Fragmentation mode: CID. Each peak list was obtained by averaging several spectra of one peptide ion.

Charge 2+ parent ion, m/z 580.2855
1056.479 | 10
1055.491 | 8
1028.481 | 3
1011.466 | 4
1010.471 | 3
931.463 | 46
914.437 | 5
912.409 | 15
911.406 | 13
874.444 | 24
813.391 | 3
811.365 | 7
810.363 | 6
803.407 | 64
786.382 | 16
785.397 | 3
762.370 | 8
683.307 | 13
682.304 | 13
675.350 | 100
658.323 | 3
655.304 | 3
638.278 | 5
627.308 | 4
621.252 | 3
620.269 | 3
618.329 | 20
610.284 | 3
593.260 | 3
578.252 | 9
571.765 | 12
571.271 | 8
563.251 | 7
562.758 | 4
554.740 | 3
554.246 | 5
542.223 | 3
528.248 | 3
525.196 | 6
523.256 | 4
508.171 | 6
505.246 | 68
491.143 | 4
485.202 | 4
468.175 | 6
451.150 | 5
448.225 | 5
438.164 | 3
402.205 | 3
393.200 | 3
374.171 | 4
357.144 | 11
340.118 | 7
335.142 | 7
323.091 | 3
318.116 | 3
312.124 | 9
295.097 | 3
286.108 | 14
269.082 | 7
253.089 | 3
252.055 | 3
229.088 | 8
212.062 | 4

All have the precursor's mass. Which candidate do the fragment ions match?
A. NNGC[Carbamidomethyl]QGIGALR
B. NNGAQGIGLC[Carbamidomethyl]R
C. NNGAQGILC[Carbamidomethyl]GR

The answer is NNGAQGIGLC[Carbamidomethyl]R, option B.

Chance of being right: 99%
What each peak is: {"212.062": "b2-NH3", "229.088": "b2", "269.082": "b3-NH3", "286.108": "b3", "318.116": "y2-NH3", "335.142": "y2", "340.118": "b4-NH3", "357.144": "b4", "402.205": "y7(2+)", "448.225": "y3", "468.175": "b5-NH3", "485.202": "b5", "505.246": "y4", "523.256": "y10(2+)", "525.196": "b6-NH3", "542.223": "b6", "571.271": "p-H2O(2+)", "571.765": "p-NH3(2+)", "618.329": "y5", "627.308": "a7", "638.278": "b7-NH3", "655.304": "b7", "658.323": "y6-NH3", "675.350": "y6", "786.382": "y7-NH3", "803.407": "y7", "874.444": "y8", "914.437": "y9-NH3", "931.463": "y9", "1028.481": "y10-NH3"}